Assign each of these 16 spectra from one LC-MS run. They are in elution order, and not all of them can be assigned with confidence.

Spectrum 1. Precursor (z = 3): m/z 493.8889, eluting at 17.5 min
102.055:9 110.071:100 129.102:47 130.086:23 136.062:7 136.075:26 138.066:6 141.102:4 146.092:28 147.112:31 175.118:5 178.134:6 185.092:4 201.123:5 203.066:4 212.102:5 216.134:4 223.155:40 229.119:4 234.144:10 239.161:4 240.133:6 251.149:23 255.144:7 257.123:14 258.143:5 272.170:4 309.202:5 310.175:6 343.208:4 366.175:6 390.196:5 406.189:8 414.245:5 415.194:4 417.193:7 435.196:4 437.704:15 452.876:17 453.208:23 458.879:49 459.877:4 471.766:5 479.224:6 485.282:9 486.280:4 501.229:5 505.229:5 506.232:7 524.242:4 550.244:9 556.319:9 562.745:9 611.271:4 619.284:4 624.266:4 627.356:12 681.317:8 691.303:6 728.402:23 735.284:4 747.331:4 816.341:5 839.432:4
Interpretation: HIDSASM(+57.02)YQNEK
Probability: 0.90
Formula: C61H94N18O23S | Matched intensity: 52% | Bond coverage: 8 of 11 | Order taken from the database: H1-I2, Y8-Q9, N10-E11
Labelled peaks:
* 147.112 = y1
* 390.196 = y3
* 681.317 = y5
* 435.196 = y6^2
* 251.149 = b2
* 366.175 = b3
* 453.208 = b4
* 524.242 = b5
* 611.271 = b6
* 129.102 = y1-18
* 130.086 = y1-17
* 258.143 = y2-18
* 501.229 = y4-17
* 505.229 = y8-18^2
* 506.232 = b5-18
* 223.155 = a2
* 201.123 = internal-ID-28
* 203.066 = internal-DS
* 229.119 = internal-ID
* 102.055 = imm. E
* 110.071 = imm. H
* 136.075 = imm. Y

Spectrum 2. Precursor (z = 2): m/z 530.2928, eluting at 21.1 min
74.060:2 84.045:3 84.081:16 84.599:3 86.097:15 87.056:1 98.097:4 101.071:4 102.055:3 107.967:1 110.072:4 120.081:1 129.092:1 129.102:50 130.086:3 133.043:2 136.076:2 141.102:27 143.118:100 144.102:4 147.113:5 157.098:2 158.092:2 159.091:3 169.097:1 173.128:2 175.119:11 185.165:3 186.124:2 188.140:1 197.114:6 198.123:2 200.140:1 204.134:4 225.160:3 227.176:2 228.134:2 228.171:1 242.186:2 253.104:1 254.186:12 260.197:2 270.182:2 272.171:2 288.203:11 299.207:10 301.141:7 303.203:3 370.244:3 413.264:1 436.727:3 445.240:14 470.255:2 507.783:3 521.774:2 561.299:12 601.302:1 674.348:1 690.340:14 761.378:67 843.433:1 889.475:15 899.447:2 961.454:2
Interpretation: (+57.02)-LKAEGSEIR
Probability: 0.85
Formula: C44H78N14O16 | Matched intensity: 60% | Bond coverage: 6 of 8 | Order taken from the database: G5-E7
Labelled peaks:
* 175.119 = y1
* 288.203 = y2
* 561.299 = y5
* 690.340 = y6
* 761.378 = y7
* 889.475 = y8
* 445.240 = y8^2
* 299.207 = b2
* 370.244 = b3
* 158.092 = y1-17
* 436.727 = y8-17^2
* 143.118 = a1
* 521.774 = precursor-17^2
* 200.140 = internal-KA
* 84.045 = imm. E-18
* 84.081 = imm. K-17
* 86.097 = imm. L/I
* 102.055 = imm. E

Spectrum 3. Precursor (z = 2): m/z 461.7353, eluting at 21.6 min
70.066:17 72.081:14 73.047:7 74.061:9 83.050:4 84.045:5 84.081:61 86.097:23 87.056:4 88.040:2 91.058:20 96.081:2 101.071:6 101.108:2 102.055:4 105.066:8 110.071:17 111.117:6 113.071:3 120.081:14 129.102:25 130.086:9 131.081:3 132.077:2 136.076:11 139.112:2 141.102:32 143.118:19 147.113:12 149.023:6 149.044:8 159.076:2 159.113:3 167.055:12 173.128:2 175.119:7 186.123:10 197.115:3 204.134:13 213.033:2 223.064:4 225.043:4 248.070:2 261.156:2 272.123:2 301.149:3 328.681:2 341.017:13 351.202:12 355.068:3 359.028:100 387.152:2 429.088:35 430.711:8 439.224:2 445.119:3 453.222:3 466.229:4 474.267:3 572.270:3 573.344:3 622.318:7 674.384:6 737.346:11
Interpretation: (+57.02)-KDGVDFGK
Probability: 0.70
Labelled peaks:
* 147.113 = y1
* 204.134 = y2
* 351.202 = y3
* 466.229 = y4
* 622.318 = y6
* 737.346 = y7
* 186.123 = b1
* 301.149 = b2
* 572.270 = b5
* 129.102 = y1-18
* 130.086 = y1-17
* 453.222 = precursor-17^2
* 72.081 = imm. V
* 84.081 = imm. K-17
* 88.040 = imm. D
* 101.108 = imm. K
* 120.081 = imm. F

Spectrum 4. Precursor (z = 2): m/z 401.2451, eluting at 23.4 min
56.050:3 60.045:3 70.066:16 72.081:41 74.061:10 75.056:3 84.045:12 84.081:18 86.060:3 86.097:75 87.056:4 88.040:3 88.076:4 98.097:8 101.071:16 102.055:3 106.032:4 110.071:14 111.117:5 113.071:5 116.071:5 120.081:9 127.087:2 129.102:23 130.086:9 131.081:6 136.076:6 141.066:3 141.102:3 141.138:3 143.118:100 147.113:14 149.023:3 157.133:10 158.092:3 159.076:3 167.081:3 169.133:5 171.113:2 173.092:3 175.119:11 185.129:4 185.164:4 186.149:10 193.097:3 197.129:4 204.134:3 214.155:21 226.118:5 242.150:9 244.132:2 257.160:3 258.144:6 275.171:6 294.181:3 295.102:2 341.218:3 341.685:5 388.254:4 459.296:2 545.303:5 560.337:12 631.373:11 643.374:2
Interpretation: (+57.02)-LATALQK
Probability: 0.85
Formula: C35H64N10O11 | Matched intensity: 61% | Bond coverage: 6 of 6 | Order taken from the database: none
Labelled peaks:
* 147.113 = y1
* 275.171 = y2
* 388.254 = y3
* 459.296 = y4
* 560.337 = y5
* 631.373 = y6
* 171.113 = b1
* 242.150 = b2
* 129.102 = y1-18
* 130.086 = y1-17
* 257.160 = y2-18
* 258.144 = y2-17
* 143.118 = a1
* 214.155 = a2
* 157.133 = internal-AL-28
* 173.092 = internal-AT
* 185.129 = internal-AL
* 74.061 = imm. T
* 84.045 = imm. Q-17
* 84.081 = imm. K-17
* 86.097 = imm. L/I
* 101.071 = imm. Q

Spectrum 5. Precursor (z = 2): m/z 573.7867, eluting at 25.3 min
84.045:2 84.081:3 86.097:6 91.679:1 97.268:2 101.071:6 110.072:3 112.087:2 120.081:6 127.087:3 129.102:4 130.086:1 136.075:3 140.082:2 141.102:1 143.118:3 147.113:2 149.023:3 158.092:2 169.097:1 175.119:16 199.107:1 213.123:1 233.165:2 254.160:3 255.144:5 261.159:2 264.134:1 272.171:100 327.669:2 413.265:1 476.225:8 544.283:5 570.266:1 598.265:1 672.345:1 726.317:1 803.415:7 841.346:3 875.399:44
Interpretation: unidentified

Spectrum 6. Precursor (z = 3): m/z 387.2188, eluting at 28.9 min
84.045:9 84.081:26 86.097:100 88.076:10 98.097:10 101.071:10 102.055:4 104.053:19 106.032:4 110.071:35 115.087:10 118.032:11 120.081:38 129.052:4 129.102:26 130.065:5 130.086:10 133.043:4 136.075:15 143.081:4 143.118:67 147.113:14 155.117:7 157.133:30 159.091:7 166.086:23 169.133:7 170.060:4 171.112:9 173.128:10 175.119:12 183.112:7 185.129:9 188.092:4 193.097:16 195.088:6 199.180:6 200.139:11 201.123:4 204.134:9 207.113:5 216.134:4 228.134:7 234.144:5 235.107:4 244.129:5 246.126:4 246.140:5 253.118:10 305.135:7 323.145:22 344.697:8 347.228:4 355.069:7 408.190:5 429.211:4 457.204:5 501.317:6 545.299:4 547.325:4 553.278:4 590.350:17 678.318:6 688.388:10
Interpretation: not identified

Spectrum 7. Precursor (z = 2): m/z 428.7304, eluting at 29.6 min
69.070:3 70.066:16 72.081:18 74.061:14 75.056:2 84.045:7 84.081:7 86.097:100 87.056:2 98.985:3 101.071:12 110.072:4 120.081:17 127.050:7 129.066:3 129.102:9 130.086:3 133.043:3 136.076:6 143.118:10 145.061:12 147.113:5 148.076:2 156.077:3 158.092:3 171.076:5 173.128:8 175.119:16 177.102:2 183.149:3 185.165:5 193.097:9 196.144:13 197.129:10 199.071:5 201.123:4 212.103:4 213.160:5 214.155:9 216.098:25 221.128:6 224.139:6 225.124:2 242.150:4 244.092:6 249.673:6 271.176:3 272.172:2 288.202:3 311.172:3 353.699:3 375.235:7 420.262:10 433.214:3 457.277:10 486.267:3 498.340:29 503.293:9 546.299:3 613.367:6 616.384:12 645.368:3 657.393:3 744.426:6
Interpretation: (+57.02)-DADPILR
Probability: 0.40
Labelled peaks:
* 175.119 = y1
* 288.202 = y2
* 498.340 = y4
* 249.673 = y4^2
* 613.367 = y5
* 244.092 = b2
* 158.092 = y1-17
* 271.176 = y2-17
* 145.061 = a1
* 216.098 = a2
* 70.066 = imm. P
* 86.097 = imm. L/I

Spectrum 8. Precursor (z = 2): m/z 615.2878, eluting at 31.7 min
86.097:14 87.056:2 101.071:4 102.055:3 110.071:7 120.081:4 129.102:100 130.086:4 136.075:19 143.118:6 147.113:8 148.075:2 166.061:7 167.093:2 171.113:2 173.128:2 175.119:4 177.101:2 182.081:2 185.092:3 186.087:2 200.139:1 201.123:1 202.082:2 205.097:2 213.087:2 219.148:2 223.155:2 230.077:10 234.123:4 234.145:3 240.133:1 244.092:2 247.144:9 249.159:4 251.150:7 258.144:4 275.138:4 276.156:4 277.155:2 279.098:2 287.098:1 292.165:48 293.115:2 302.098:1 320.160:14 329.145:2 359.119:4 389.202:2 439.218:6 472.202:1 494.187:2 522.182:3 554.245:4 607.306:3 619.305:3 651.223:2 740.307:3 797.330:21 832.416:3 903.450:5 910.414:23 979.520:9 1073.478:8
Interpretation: (+57.02)-VYIGGEDYEK
Probability: 0.90
Formula: C55H80N12O20 | Matched intensity: 70% | Bond coverage: 8 of 9 | Order taken from the database: G5-E6
Labelled peaks:
* 147.113 = y1
* 276.156 = y2
* 439.218 = y3
* 554.245 = y4
* 740.307 = y6
* 797.330 = y7
* 910.414 = y8
* 1073.478 = y9
* 320.160 = b2
* 130.086 = y1-17
* 258.144 = y2-18
* 129.102 = a1
* 292.165 = a2
* 143.118 = internal-IG-28
* 171.113 = internal-IG
* 244.092 = internal-GGE
* 249.159 = internal-YI-28
* 277.155 = internal-YI
* 279.098 = internal-DY
* 293.115 = internal-YE
* 302.098 = internal-GED
* 359.119 = internal-GGED
* 86.097 = imm. L/I
* 102.055 = imm. E
* 136.075 = imm. Y

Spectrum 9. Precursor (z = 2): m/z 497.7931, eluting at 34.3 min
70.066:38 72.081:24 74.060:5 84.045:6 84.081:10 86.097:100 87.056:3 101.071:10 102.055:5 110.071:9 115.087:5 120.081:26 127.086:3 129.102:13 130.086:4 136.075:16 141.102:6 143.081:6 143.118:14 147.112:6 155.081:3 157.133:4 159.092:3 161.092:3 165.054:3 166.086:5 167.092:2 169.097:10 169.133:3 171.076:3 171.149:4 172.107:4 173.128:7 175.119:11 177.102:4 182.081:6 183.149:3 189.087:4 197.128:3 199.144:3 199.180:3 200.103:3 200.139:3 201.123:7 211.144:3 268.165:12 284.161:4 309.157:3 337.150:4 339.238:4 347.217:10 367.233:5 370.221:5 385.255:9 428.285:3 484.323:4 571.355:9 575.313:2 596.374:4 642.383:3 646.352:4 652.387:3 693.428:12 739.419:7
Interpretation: AALSGLLH(+57.02)R
Probability: 0.35
Labelled peaks:
* 175.119 = y1
* 652.387 = y5
* 739.419 = y6
* 143.081 = b2
* 115.087 = a2
* 86.097 = imm. L/I
* 110.071 = imm. H

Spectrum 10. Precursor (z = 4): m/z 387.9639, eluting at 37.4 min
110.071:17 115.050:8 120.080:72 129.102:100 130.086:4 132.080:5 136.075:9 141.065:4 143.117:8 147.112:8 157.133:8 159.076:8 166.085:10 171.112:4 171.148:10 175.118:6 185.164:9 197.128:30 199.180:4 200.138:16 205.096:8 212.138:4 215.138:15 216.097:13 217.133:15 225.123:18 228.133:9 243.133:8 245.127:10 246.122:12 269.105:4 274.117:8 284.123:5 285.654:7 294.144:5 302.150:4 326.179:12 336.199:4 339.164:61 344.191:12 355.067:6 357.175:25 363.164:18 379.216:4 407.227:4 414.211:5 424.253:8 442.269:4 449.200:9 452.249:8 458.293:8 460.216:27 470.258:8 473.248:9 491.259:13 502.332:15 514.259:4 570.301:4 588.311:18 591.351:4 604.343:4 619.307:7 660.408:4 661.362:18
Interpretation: no peptide assigned

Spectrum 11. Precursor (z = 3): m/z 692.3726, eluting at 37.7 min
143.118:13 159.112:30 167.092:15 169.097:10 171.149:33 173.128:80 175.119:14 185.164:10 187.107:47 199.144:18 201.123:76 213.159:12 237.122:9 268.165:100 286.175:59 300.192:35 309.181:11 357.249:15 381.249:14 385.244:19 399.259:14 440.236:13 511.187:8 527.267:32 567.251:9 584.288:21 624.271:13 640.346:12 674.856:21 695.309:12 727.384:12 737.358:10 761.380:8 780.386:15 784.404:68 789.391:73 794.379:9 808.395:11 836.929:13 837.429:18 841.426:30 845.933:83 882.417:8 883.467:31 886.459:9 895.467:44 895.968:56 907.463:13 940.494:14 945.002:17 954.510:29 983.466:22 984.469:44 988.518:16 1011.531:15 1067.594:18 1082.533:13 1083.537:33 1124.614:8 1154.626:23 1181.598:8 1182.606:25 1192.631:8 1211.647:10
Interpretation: VSVVLGGDH(+57.02)SLAVGSISGHAR
Probability: 0.70
Labelled peaks:
* 175.119 = y1
* 440.236 = y4
* 527.267 = y5
* 640.346 = y6
* 727.384 = y7
* 784.404 = y8
* 883.467 = y9
* 954.510 = y10
* 1067.594 = y11
* 1154.626 = y12
* 789.391 = y16^2
* 845.933 = y17^2
* 895.467 = y18^2
* 945.002 = y19^2
* 988.518 = y20^2
* 187.107 = b2
* 286.175 = b3
* 385.244 = b4
* 1192.631 = b12
* 780.386 = y16-18^2
* 836.929 = y17-18^2
* 886.459 = y18-18^2
* 169.097 = b2-18
* 268.165 = b3-18
* 159.112 = a2
* 357.249 = a4
* 171.149 = internal-VV-28
* 173.128 = internal-SL-28
* 185.164 = internal-VL-28
* 199.144 = internal-VV
* 201.123 = internal-SL
* 213.159 = internal-VL
* 399.259 = internal-SVVL
* 837.429 = y17-18^2 isotope
* 895.968 = y18^2 isotope

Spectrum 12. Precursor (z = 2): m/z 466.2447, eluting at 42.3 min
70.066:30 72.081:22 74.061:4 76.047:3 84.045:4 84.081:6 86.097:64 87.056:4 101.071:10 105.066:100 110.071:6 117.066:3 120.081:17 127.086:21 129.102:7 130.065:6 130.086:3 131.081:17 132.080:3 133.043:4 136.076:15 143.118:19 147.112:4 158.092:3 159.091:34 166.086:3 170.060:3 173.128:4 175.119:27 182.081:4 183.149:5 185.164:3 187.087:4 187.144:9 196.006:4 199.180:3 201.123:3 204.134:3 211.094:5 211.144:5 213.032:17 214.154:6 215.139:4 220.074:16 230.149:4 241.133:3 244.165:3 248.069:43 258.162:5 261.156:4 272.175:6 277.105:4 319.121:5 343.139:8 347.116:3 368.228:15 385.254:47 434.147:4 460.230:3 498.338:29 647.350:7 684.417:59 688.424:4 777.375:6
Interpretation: SC(+57.02)WLPLR
Probability: 0.85
Formula: C42H66N12O10S | Matched intensity: 49% | Bond coverage: 4 of 6 | Order taken from the database: S1-C2, P5-L6
Labelled peaks:
* 175.119 = y1
* 385.254 = y3
* 498.338 = y4
* 684.417 = y5
* 248.069 = b2
* 434.147 = b3
* 158.092 = y1-17
* 368.228 = y3-17
* 220.074 = a2
* 183.149 = internal-LP-28
* 211.144 = internal-LP
* 319.121 = internal-C(+57.02)W-28
* 347.116 = internal-C(+57.02)W
* 70.066 = imm. P
* 86.097 = imm. L/I
* 133.043 = imm. C(cam)
* 159.091 = imm. W

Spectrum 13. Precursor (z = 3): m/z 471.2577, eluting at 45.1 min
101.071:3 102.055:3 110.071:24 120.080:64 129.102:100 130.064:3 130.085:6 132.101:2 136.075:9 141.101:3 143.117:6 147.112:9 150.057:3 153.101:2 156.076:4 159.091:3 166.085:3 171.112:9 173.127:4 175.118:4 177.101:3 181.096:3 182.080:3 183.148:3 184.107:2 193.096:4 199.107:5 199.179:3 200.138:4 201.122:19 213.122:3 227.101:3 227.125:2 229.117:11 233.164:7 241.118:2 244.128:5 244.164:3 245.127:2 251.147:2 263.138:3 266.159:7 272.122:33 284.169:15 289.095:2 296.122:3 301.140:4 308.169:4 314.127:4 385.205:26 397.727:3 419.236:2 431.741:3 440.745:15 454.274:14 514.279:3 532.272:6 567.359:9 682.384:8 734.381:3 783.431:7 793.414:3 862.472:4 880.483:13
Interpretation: (+57.02)-VDLFPTDIGLHK
Probability: 0.70
Labelled peaks:
* 147.112 = y1
* 284.169 = y2
* 454.274 = y4
* 567.359 = y5
* 682.384 = y6
* 783.431 = y7
* 880.483 = y8
* 440.745 = y8^2
* 514.279 = y9^2
* 272.122 = b2
* 385.205 = b3
* 532.272 = b4
* 130.085 = y1-17
* 266.159 = y2-18
* 862.472 = y8-18
* 431.741 = y8-18^2
* 129.102 = a1
* 244.128 = a2
* 143.117 = internal-IG-28
* 171.112 = internal-IG
* 181.096 = internal-PT-18
* 199.107 = internal-PT
* 201.122 = internal-DL-28
* 229.117 = internal-DL
* 245.127 = internal-FP
* 251.147 = internal-LH
* 308.169 = internal-GLH
* 110.071 = imm. H
* 120.080 = imm. F

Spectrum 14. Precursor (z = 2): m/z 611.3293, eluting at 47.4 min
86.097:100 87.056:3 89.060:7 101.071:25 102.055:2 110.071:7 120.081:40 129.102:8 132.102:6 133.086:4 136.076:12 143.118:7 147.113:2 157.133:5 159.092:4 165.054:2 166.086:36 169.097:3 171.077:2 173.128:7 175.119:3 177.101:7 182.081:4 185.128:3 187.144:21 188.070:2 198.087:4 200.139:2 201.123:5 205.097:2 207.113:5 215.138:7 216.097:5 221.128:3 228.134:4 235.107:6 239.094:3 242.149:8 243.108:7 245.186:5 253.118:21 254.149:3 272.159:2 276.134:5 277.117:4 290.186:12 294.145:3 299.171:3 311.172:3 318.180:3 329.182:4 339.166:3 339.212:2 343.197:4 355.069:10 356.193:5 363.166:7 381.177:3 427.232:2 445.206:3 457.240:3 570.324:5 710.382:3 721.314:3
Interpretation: TIQNLASIQSF
Probability: 0.99
Formula: C54H88N14O18 | Matched intensity: 70% | Bond coverage: 7 of 10 | Order taken from the database: T1-I2, A6-I8
Labelled peaks:
* 166.086 = y1
* 253.118 = y2
* 381.177 = y3
* 215.138 = b2
* 343.197 = b3
* 457.240 = b4
* 570.324 = b5
* 235.107 = y2-18
* 363.166 = y3-18
* 710.382 = b7-18
* 187.144 = a2
* 157.133 = internal-LA-28
* 173.128 = internal-SI-28
* 185.128 = internal-LA
* 198.087 = internal-QS-18
* 200.139 = internal-NL-28
* 201.123 = internal-SI
* 216.097 = internal-QS
* 228.134 = internal-NL
* 242.149 = internal-IQ
* 243.108 = internal-QN
* 254.149 = internal-LAS-18
* 272.159 = internal-LAS
* 299.171 = internal-NLA
* 311.172 = internal-SIQ-18
* 329.182 = internal-SIQ
* 356.193 = internal-IQN
* 427.232 = internal-QNLA
* 86.097 = imm. L/I
* 87.056 = imm. N
* 101.071 = imm. Q
* 120.081 = imm. F

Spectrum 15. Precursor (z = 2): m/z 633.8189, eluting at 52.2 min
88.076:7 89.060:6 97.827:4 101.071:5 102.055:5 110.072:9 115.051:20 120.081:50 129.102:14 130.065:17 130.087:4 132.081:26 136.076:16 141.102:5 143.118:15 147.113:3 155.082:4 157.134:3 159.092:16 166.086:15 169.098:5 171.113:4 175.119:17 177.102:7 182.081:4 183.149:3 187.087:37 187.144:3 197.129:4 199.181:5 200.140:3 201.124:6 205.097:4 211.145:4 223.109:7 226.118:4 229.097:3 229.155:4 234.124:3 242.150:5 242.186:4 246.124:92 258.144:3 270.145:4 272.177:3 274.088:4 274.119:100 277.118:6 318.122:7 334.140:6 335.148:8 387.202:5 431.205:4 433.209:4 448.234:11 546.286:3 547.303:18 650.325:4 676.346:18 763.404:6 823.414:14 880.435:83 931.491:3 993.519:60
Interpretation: SWLGFEVLC(+57.02)R
Probability: 0.99
Formula: C58H87N15O15S | Matched intensity: 65% | Bond coverage: 8 of 9 | Order taken from the database: S1-W2
Labelled peaks:
* 175.119 = y1
* 335.148 = y2
* 448.234 = y3
* 547.303 = y4
* 676.346 = y5
* 823.414 = y6
* 880.435 = y7
* 993.519 = y8
* 274.119 = b2
* 387.202 = b3
* 318.122 = y2-17
* 431.205 = y3-17
* 246.124 = a2
* 143.118 = internal-LG-28
* 171.113 = internal-LG
* 177.102 = internal-GF-28
* 205.097 = internal-GF
* 277.118 = internal-FE
* 334.140 = internal-GFE
* 433.209 = internal-GFEV
* 102.055 = imm. E
* 120.081 = imm. F
* 159.092 = imm. W

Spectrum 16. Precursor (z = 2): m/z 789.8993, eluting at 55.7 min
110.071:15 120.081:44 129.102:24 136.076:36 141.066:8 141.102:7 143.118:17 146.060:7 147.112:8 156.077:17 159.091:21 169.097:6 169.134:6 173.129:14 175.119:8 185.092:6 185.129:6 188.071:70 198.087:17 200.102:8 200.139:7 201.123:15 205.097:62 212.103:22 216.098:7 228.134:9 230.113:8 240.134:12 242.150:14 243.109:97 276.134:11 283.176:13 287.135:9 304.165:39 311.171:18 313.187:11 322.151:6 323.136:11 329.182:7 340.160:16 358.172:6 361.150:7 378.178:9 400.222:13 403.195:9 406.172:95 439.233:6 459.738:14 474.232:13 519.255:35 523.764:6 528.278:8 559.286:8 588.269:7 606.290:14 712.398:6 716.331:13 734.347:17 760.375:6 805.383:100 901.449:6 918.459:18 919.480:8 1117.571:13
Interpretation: (+57.02)-ANYLSQALQAGTVW
Probability: 0.75
Labelled peaks:
* 205.097 = y1
* 304.165 = y2
* 243.109 = b2
* 406.172 = b3
* 519.255 = b4
* 606.290 = b5
* 734.347 = b6
* 805.383 = b7
* 918.459 = b8
* 1117.571 = b10
* 716.331 = b6-18
* 901.449 = b8-17
* 378.178 = a3
* 173.129 = internal-LS-28
* 185.129 = internal-AL
* 198.087 = internal-SQ-18
* 200.102 = internal-QA
* 201.123 = internal-LS
* 212.103 = internal-AGT-18
* 216.098 = internal-SQ
* 230.113 = internal-AGT
* 242.150 = internal-LQ
* 287.135 = internal-SQA
* 311.171 = internal-LSQ-18
* 313.187 = internal-QAL
* 329.182 = internal-LSQ
* 358.172 = internal-QAGT
* 400.222 = internal-LSQA
* 136.076 = imm. Y
* 159.091 = imm. W

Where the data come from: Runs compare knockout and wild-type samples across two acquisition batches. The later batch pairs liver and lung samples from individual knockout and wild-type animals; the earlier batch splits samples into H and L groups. The sample: genotype: wild type; material: liver. Proteolysis: trypsin. Which fragmentation method? HCD.